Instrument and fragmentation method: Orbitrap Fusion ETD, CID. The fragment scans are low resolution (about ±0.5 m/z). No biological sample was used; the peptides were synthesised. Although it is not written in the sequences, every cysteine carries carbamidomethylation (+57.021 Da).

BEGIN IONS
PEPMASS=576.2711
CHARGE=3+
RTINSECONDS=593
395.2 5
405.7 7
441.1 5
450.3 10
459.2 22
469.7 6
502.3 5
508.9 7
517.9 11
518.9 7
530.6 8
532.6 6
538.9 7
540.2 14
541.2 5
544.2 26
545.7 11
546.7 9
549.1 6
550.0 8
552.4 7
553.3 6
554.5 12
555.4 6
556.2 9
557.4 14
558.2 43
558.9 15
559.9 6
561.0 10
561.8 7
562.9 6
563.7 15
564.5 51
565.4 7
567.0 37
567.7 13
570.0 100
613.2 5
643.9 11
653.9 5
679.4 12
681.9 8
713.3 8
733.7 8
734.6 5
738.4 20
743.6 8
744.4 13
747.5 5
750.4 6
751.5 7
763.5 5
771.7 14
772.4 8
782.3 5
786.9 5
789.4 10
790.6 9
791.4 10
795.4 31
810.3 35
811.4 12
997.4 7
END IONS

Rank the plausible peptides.
HNIHTGEKPYECNK
Match probability: 0.99

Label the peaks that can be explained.
550.0 y4, 713.3 y5, 810.3 y6, 469.7 y7 2+, 681.9 y11 2+, 738.4 y12 2+, 795.4 y13 2+, 502.3 b4, 789.4 b7, 395.2 b7 2+, 459.2 b8 2+, 653.9 b11 2+, 450.3 b8-H2O 2+, 811.4 y6 13C

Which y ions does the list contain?
y4, y5, y6, y7, y11, y12 and y13.

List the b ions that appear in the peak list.
b4, b7, b8 and b11.